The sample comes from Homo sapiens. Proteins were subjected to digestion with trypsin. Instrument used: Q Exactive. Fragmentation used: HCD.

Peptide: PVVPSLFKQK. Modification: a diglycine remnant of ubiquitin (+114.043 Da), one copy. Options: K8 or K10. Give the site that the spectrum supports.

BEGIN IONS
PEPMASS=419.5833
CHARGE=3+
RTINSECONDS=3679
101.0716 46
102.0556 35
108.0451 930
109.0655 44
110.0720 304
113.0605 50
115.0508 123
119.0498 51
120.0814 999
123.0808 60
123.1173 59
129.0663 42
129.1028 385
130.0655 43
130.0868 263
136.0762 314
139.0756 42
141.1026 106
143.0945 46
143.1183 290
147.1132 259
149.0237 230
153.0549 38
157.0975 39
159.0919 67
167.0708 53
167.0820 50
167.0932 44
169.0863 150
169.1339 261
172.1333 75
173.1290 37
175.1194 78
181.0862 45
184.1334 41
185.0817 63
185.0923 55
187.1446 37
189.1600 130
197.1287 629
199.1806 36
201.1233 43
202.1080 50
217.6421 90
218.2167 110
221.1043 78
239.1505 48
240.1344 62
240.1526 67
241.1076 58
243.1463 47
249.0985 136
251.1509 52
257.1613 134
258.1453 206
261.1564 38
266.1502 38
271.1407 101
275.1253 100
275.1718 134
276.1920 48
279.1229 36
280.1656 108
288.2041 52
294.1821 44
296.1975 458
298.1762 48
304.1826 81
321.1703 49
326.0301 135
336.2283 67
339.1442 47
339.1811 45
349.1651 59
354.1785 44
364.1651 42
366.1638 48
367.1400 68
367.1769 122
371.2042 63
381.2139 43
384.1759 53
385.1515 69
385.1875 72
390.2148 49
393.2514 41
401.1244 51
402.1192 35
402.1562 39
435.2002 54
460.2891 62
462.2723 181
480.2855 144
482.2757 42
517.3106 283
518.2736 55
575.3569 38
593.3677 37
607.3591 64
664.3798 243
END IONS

The site turns out to be K8: PVVPSLFK(+114.04)QK. A fit to y1 at 147.1132 and y2 at 275.1718 is obtained with K8 and not with K10.

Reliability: near certain, 99%
Fragment matches: 101.0716 = immonium Q, 120.0814 = immonium F, 129.1028 = y1-H2O, 130.0868 = y1-NH3, 147.1132 = y1, 169.1339 = a2, 197.1287 = b2, 257.1613 = y2-H2O, 258.1453 = y2-NH3, 275.1718 = y2, 280.1656 = int. PSL-H2O, 296.1975 = b3, 298.1762 = int. PSL, 393.2514 = b4, 462.2723 = b5-H2O, 480.2855 = b5, 517.3106 = y3, 518.2736 = int. FK(+114.04)Q, 575.3569 = b6-H2O, 593.3677 = b6, 664.3798 = y4